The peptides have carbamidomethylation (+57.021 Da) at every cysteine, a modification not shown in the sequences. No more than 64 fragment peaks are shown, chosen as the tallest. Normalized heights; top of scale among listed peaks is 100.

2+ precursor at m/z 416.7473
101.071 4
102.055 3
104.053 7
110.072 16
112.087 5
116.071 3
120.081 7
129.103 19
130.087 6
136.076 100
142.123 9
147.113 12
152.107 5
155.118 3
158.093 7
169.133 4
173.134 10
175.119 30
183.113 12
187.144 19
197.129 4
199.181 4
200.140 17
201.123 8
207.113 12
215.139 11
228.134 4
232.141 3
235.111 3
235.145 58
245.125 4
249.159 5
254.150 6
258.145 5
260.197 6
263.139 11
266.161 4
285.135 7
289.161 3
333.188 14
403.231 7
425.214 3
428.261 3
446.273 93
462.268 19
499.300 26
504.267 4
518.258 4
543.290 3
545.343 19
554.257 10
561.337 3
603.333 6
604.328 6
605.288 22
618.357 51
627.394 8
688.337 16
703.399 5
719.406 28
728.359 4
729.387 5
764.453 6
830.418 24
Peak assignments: imm R-17 (112.087), y1-17 (158.093), y1 (175.119), a2 (187.144), b2-18 (197.129), b2 (215.139), y2-17 (245.125), b3-18 (254.150), int(TGV) (258.145), y4 (462.268), y5 (561.337), y6 (618.357), y7 (719.406)
Proposed sequence: LTGVTVSR (99%)
Modifications: none
Theoretical neutral mass: 831.4814 Da
Intensity explained: 23%
Backbone bonds with an ion: 5 of 7
Organism: Trypanosoma brucei

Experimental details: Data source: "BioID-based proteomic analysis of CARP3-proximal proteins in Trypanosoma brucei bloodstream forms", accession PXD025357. The sample was prepared from Trypanosoma brucei. The sample: material: cells; time: bloodstream form. Proteolysis: trypsin. What were the spectra measured on? Q Exactive. The software merged each recognised isotope cluster into one peak at charge 1.